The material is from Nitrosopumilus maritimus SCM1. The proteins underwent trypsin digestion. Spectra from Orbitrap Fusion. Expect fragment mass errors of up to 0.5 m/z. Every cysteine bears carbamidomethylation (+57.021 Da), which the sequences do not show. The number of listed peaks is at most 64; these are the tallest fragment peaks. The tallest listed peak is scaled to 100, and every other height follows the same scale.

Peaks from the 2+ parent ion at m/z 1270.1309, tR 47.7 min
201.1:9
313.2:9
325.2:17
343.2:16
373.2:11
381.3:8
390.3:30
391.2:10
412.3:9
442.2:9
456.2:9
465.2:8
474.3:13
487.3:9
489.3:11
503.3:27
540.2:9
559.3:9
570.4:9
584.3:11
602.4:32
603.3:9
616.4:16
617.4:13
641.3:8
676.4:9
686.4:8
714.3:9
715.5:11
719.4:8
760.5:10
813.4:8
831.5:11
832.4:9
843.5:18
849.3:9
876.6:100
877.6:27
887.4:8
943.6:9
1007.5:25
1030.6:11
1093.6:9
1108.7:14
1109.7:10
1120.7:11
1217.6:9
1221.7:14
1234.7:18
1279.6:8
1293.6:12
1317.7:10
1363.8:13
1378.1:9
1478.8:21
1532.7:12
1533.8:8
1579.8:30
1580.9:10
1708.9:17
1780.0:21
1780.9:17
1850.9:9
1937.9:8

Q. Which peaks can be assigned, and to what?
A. 201.1 -> y2-NH3 | 325.2 -> b4-H2O | 343.2 -> b4 | 373.2 -> y4-NH3 | 390.3 -> y4 | 391.2 -> y4+i | 456.2 -> b5-H2O | 474.3 -> b5 | 503.3 -> y5 | 584.3 -> b6-H2O | 602.4 -> b6 | 603.3 -> b6+i | 616.4 -> y6 | 760.5 -> b8 | 813.4 -> b9-H2O | 831.5 -> b9 | 876.6 -> y8 | 877.6 -> y8+i | 943.6 -> b10-NH3 | 1007.5 -> y9 | 1120.7 -> y10 | 1234.7 -> y11 | 1363.8 -> y12 | 1478.8 -> y13 | 1532.7 -> b15 | 1533.8 -> b15+i | 1579.8 -> y14 | 1580.9 -> y14+i | 1708.9 -> y15 | 1780.0 -> y16 | 1780.9 -> y16+i | 1850.9 -> y17 | 1937.9 -> y18

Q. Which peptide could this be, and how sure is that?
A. {"ALSAMQSAAETDENLMPYIITAAK": "99%"}